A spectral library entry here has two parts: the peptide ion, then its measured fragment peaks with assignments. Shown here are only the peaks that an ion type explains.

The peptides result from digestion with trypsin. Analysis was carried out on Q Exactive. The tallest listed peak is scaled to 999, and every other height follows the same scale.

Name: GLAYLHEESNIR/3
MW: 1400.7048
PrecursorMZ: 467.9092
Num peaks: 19
102.055 207 immonium E
110.071 663 immonium H
136.076 975 immonium Y
143.118 999 a2
171.112 225 b2
175.119 272 y1
207.112 188 internal AY-28
223.155 53 internal LH-28
235.109 162 internal AY
251.150 115 internal LH
267.108 101 internal HE
442.715 591 y7^2
489.279 141 y4
499.256 99 y8^2
616.306 155 y10^2
618.323 279 y5
747.363 497 y6
884.417 390 y7
997.501 114 y8
Estimated confidence: 99%

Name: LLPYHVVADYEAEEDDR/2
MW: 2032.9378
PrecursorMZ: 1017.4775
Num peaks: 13
110.071 532 immonium H
175.119 221 y1
290.145 276 y2
398.182 649 internal PYH
497.246 218 internal PYHV
774.325 168 y13^2
774.826 185 y13^2+i
904.387 168 y15^2
1026.392 567 y8
1141.428 185 y9
1212.470 895 y10
1311.542 999 y11
1410.595 469 y12
Estimated confidence: 99%

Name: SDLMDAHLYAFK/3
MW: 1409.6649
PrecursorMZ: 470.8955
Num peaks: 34
104.053 341 immonium M
110.072 494 immonium H
120.081 999 immonium F
129.102 723 y1-18
130.086 634 y1-17
136.076 153 immonium Y
147.113 653 y1
175.071 704 a2
201.123 562 internal DL-28
203.066 653 b2
209.104 148 internal AH
229.118 171 internal DL
247.075 184 internal MD
251.150 135 internal HL
276.170 65 y2-18
277.155 74 y2-17
294.180 331 y2
324.129 277 internal DAH
348.193 64 y3-17
360.158 69 internal DLM
365.219 214 y3
389.717 267 y6^2
425.233 280 y7^2
437.216 245 internal DAHL
455.172 130 internal MDAH
482.750 287 y8^2
485.251 81 internal AHLY
528.283 468 y4
548.267 289 y9^2
641.366 386 y5
778.424 244 y6
849.461 186 y7
964.484 440 y8
1095.526 148 y9
Estimated confidence: 99%